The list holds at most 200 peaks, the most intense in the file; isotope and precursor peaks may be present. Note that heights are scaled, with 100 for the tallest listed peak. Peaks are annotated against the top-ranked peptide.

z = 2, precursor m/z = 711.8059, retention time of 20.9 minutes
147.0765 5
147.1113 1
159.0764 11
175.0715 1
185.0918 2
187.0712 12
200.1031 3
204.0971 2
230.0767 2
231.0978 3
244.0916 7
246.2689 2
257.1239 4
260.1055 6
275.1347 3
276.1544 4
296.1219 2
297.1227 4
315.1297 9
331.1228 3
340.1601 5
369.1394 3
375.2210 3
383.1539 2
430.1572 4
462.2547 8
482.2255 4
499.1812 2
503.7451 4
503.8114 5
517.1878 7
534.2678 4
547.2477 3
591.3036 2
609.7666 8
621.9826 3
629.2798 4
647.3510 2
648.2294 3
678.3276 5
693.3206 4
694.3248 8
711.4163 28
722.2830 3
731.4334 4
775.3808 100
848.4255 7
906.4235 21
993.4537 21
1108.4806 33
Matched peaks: y7 775.3808, y10 1108.4806, y8 906.4235, y9 993.4537, b2 187.0712, a2 159.0764, b3 315.1297, y11-H2O^2+ 609.7666, y4 462.2547, b5 517.1878, internal QD 244.0916, y6 678.3276, b4 430.1572, internal PSESVE 629.2798, y2 276.1544, b3-H2O 297.1227, internal QDS 331.1228, y3 375.2210, b6 648.2294, internal AQ 200.1031, y5 591.3036, internal PS 185.0918, b5-H2O 499.1812, y1 147.1113
Suggested sequence: DAQDSMPSESVEK - confident
Mods: none
Chemical formula: C56H91N15O26S
Monoisotopic mass: 1421.5980 Da
Share of listed intensity explained: 70%
Bonds covered: 11 of 12
Observed mass: 1421.597 Da

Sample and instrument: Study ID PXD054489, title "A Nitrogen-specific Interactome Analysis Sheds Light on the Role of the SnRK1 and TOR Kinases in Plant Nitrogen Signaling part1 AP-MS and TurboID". This sample is of Arabidopsis thaliana origin. The study maps nitrogen-dependent interactomes of the SnRK1 and TOR kinase complexes in Arabidopsis PSB-D cell suspension cultures. Bait fusions were analysed by GSrhino affinity purification or TurboID proximity labeling, in triplicate, under 48 h nitrogen starvation or after 1 mM KNO3 repletion (15 min or 1 h), with wild-type or GFP-TurboID negative controls. Conditions of this sample: strain: PSB-D cell culture; material: cell suspension culture cells. The peptides come from proteins digested with trypsin. Data acquired on Q Exactive.